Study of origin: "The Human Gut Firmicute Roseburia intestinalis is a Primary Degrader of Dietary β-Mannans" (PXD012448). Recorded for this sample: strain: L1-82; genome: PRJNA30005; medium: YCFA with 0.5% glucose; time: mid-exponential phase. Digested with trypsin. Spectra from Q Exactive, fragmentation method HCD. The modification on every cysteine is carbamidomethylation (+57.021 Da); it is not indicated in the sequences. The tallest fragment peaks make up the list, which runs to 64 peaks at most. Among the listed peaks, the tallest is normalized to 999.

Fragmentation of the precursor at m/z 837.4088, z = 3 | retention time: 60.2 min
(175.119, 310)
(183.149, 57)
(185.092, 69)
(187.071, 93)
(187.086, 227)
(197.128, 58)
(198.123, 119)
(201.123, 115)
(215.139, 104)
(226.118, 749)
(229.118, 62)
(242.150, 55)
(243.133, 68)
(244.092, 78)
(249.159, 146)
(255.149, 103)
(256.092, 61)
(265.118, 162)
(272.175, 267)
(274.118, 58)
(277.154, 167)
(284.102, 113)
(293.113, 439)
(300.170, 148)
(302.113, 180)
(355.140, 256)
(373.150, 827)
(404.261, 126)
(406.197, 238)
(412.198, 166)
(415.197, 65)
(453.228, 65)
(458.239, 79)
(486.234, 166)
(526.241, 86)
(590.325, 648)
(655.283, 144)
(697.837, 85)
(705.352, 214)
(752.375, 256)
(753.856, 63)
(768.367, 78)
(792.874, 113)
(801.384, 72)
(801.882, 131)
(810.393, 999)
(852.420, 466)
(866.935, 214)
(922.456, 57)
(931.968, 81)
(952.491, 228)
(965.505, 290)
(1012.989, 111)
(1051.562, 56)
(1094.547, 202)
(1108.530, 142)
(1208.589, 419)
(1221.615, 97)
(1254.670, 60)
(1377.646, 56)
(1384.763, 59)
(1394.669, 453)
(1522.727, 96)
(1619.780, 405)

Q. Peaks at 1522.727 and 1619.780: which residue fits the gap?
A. The gap equals 97.053 and corresponds to proline (P), which has a residue mass of 97.053.

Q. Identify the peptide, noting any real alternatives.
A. ADWLYELPQWNEIFDGETKR (confident, 99%)

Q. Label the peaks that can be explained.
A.
175.119	y_1
404.261	y_3
590.325	y_5
705.352	y_6
852.420	y_7
965.505	y_8
1094.547	y_9
1208.589	y_10
1394.669	y_11
697.837	y_11++
1522.727	y_12
1619.780	y_13
810.393	y_13++
866.935	y_14++
1012.989	y_16++
187.071	b_2
373.150	b_3
486.234	b_4
1377.646	y_11-NH3
801.384	y_13-H2O++
801.882	y_13-NH3++
922.456	y_15-H2O++
355.140	b_3-H2O
458.239	a_4
198.123	int PQ-CO
215.139	int EL-CO
226.118	int PQ
243.133	int EL
244.092	int NE
249.159	int LY-CO
265.118	int YE-CO
272.175	int WL-CO
274.118	int DW-CO
277.154	int LY
293.113	int YE
300.170	int WL
302.113	int DW
406.197	int LYE
412.198	int PQW
415.197	int DWL
526.241	int PQWN
655.283	int PQWNE
768.367	int PQWNEI

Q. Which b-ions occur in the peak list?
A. b2, b3 and b4.

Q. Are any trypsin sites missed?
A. 1 missed, following K19.

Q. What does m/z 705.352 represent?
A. That's y_6 at m/z 705.352, in other words the last 6 residues (DGETKR), charge 1+.

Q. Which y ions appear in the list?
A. y1, y3, y5, y6, y7, y8, y9, y10, y11, y12, y13, y14 and y16.